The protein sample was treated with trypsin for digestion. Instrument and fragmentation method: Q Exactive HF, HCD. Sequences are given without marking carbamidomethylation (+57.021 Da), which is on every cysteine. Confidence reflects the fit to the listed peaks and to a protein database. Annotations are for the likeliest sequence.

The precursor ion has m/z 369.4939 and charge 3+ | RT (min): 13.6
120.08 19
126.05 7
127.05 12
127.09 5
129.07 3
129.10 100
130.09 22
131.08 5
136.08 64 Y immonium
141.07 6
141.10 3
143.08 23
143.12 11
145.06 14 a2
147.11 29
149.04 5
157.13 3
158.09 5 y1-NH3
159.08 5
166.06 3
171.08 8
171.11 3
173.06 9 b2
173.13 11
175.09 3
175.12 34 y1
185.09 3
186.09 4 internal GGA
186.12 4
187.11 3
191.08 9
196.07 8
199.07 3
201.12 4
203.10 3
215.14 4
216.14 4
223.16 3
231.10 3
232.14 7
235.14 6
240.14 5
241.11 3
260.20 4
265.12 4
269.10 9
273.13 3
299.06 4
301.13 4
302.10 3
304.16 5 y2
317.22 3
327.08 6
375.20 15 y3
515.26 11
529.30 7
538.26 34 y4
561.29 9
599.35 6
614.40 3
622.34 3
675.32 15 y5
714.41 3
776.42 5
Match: DGGAMHYAER
Match probability: 99%
Modified residues: none
Calculated mass: 1105.4611 Da
Precursor mass error: -1.1 ppm
Explained intensity: 31%
Backbone bonds with an ion: 6 of 9
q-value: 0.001
Neutral mass: 1105.460 Da